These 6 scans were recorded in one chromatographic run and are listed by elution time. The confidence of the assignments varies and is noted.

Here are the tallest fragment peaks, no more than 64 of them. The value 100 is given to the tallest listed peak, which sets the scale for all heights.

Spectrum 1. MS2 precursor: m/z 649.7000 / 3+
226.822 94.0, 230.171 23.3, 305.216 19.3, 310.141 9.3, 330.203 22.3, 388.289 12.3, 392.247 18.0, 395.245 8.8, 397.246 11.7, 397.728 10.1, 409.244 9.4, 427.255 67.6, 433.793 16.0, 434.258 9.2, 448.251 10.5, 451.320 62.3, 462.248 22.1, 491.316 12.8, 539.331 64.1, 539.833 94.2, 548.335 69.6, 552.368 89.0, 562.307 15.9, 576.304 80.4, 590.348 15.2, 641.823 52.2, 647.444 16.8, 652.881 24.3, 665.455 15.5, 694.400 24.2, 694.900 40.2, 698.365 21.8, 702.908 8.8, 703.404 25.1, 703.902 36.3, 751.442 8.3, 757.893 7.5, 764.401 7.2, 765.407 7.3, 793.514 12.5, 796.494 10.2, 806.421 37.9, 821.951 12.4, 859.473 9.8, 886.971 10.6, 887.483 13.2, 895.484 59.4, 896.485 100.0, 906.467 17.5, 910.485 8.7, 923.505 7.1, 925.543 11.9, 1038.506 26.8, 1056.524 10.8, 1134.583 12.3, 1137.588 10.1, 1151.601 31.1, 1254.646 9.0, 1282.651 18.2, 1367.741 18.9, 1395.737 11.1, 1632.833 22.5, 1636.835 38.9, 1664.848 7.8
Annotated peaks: y1 +K(tmtpro) = 451.320, y2 +T = 552.368, y3 +I = 665.455, y4 +M = 796.494, y5 +E = 925.543, b4^2+ = 397.728, b5 +E = 923.505, b5^2+ = 462.248, b7 +VE = 1151.601, b7^2+ = 576.304, b8 +M = 1282.651, b8^2+ = 641.823, b9 +I = 1395.737, b9^2+ = 698.365, y3-18 = 647.444, b5-17 = 906.467, b7-17 = 1134.583, a8 = 1254.646, a9 = 1367.741, whole tag = 305.216
Top candidate: (tmtpro)-RFGEEVEMITK(tmtpro) (prob. 99%)
Precursor error: -0.5 ppm | Order not fixed by the main ion series: R1-E4

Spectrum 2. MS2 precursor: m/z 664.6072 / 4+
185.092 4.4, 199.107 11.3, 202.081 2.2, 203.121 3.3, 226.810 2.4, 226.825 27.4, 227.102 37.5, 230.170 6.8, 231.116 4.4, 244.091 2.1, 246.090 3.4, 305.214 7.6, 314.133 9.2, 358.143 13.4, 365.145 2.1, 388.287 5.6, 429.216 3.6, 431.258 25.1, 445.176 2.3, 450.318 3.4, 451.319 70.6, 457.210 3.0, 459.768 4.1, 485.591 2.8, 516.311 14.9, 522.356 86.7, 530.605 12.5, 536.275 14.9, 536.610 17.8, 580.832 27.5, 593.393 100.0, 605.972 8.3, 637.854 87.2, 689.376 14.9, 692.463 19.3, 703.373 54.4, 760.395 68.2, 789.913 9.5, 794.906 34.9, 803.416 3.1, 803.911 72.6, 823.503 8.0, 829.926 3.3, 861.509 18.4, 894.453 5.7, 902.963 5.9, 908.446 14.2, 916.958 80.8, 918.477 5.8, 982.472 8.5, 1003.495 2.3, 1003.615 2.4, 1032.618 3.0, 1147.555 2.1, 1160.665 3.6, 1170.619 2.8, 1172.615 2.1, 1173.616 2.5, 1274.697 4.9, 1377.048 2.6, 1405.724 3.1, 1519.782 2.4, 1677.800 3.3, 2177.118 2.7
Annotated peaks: y1 +K(tmtpro) = 451.319, y2 +A = 522.356, y3 +A = 593.393, y4 +V = 692.463, y5 +M = 823.503, b5 = 861.509, b5^2+ = 431.258, b6^2+ +G = 459.768, b7^2+ +L = 516.311, b8 +E = 1160.665, b8^2+ = 580.832, b9 +N = 1274.697, b9^2+ = 637.854, b10^2+ +M = 703.373, b11 +N = 1519.782, b11^2+ = 760.395, b12^2+ +S = 803.911, b14^2+ +PE = 916.958, b15^2+ +M = 982.472, y16-17^2+ = 1003.495, b12-18^2+ = 794.906, b14-17^2+ = 908.446, int SP = 185.092, int PE-28 = 199.107, int NS = 202.081, int MV-28 = 203.121, int PE = 227.102, int MV = 231.116, int EN = 244.091, int NM = 246.090, int SPE = 314.133, int PEM = 358.143, int SPEM = 445.176, int PEMV = 457.210, whole tag = 305.214
Top candidate: (tmtpro)-RATIDGLENMNSPEMVAAK(tmtpro) (prob. 99%)
Precursor error: -0.8 ppm | Order not fixed by the main ion series: R1-D5, P13-E14

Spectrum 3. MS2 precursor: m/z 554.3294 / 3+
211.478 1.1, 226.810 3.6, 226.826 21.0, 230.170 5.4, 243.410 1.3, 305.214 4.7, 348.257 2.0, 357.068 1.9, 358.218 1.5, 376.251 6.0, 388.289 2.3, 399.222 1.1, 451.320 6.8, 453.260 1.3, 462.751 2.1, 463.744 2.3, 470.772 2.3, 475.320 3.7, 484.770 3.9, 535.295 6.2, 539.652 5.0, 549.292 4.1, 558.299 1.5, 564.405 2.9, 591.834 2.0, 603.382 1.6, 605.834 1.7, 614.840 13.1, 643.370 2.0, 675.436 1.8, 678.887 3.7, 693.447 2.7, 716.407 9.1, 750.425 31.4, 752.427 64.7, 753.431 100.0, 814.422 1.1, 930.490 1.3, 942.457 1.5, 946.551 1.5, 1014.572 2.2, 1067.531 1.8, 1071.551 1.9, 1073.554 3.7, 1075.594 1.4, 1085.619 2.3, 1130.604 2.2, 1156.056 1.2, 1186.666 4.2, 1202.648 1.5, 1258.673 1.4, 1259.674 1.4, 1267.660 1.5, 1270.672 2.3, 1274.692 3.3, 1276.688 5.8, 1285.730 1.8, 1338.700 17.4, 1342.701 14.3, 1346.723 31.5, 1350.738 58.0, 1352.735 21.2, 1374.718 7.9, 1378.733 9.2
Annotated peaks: y1 +K(tmtpro) = 451.320, y2 +L = 564.405, y3 +E = 693.447, y6 +AVE(na) = 1014.572, y7 +A = 1085.619, y8 +T = 1186.666, y9 +V = 1285.730, y9^2+ = 643.370, b1 +(tmtpro)-A = 376.251, b2 +V = 475.320, y3-18 = 675.436, a1 = 348.257, whole tag = 305.214
Top candidate: (tmtpro)-AVTAAVEELK(tmtpro) with a sodium ion in place of a proton (+21.982 Da); the site is not settled (prob. 40%)

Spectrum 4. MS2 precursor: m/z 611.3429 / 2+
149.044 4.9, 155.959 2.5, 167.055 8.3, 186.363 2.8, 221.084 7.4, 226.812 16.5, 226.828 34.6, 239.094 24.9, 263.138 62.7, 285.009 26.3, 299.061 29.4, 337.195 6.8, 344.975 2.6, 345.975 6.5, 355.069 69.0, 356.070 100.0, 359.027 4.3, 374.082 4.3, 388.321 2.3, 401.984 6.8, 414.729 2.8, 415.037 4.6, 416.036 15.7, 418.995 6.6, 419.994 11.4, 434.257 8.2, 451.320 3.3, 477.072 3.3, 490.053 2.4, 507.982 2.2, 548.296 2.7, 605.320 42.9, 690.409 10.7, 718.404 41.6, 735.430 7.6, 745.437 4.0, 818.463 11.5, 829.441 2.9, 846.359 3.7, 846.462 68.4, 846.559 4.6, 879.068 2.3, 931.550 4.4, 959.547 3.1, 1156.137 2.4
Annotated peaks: y2 +PF = 263.138, b1 +(tmtpro)-E = 434.257, b2 +N = 548.296, b3 +G = 605.320, b4 +L = 718.404, b5 +Q = 846.462, b6 +I = 959.547, b5-17 = 829.441, a4 = 690.409, a5 = 818.463, a6 = 931.550
Top candidate: (tmtpro)-ENGLQIPF (prob. 98%)
Precursor error: -1.1 ppm | Protein match: Putative response regulatory protein (Bd1347, Q6MNB3) | Order not fixed by the main ion series: P7-F8

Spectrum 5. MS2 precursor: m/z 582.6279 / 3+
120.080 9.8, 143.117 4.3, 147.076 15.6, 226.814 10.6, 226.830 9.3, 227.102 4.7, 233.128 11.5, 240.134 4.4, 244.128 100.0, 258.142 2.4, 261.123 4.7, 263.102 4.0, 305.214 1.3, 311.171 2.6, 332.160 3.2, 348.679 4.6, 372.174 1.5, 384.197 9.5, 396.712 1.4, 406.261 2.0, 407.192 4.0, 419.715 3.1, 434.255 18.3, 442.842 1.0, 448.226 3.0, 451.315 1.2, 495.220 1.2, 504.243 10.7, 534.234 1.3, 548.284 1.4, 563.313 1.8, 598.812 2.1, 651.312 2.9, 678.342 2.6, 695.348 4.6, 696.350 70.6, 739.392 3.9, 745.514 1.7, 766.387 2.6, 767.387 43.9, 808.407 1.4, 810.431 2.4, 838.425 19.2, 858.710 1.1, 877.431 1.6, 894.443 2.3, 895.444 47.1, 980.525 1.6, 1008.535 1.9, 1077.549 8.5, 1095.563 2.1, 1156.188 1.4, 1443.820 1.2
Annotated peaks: y1 +Q = 147.076, y2 +P = 244.128, y3 +Y = 407.192, y4 +P = 504.243, y5 +F = 651.312, b1 +(tmtpro)-E = 434.255, b3 +FD = 696.350, b4 +A = 767.387, b5 +A = 838.425, b6 +G = 895.444, b7 +I = 1008.535, b8 +S = 1095.563, y2-17 = 227.102, b2-18 = 563.313, b3-18 = 678.342, b6-18 = 877.431, b8-18 = 1077.549, a1 = 406.261, a4 = 739.392, a5 = 810.431, int PY-28 = 233.128, int GIS-18 = 240.134, int GIS = 258.142, int PY = 261.123, int FD = 263.102, int SFP = 332.160, int SFPY = 495.220, immonium F = 120.080, whole tag = 305.214
Top candidate: (tmtpro)-EFDAAGISFPYPQ (prob. 99%)
Precursor error: -0.8 ppm | Order not fixed by the main ion series: F2-D3

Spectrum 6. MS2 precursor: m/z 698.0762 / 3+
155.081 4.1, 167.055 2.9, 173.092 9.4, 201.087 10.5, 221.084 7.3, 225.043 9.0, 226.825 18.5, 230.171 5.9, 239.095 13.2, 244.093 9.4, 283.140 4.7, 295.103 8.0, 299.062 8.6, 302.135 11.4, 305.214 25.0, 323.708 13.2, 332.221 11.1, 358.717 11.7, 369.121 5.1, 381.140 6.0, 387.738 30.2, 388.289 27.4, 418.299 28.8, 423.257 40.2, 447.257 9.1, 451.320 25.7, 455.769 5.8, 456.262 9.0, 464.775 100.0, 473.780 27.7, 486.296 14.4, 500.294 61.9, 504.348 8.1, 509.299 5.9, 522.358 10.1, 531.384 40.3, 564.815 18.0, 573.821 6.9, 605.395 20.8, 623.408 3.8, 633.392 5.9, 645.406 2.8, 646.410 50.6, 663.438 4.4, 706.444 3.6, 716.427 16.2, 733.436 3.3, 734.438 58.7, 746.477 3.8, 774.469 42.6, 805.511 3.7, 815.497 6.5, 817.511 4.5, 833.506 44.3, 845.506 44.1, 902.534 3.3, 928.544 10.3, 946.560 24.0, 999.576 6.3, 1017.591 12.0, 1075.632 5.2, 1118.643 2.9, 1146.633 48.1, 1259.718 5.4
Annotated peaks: y1 +K(tmtpro) = 451.320, y2 +A = 522.358, y3 +T(-h2o) = 605.395, y4 +E = 734.438, y5 +V = 833.506, y7 +EI = 1075.632, b1 +(tmtpro)-L = 418.299, b2 +I = 531.384, b3 +D = 646.410, b4 +Q = 774.469, b5 +A = 845.506, b6 +T = 946.560, b7 +A = 1017.591, b8 +E = 1146.633, b9 +I = 1259.718, y2-18 = 504.348, y4-18 = 716.427, y4-18^2+ = 358.717, y5-18 = 815.497, b6-18 = 928.544, b7-18 = 999.576, a4 = 746.477, a5 = 817.511, a8 = 1118.643, int T(-h2o)A = 155.081, int AT = 173.092, int AE = 201.087, int DQ = 244.093, int TAE = 302.135, whole tag = 305.214
Top candidate: (tmtpro)-LIDQATAEIVET(-h2o)AK(tmtpro) (prob. 80%); or (tmtpro)-LIDQATAEIVE(-h2o)TAK(tmtpro) (prob. 10%)
Too few site-determining ions to place the modification firmly.

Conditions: The enzyme used for digestion was trypsin. Analysis was carried out on Orbitrap Fusion Lumos.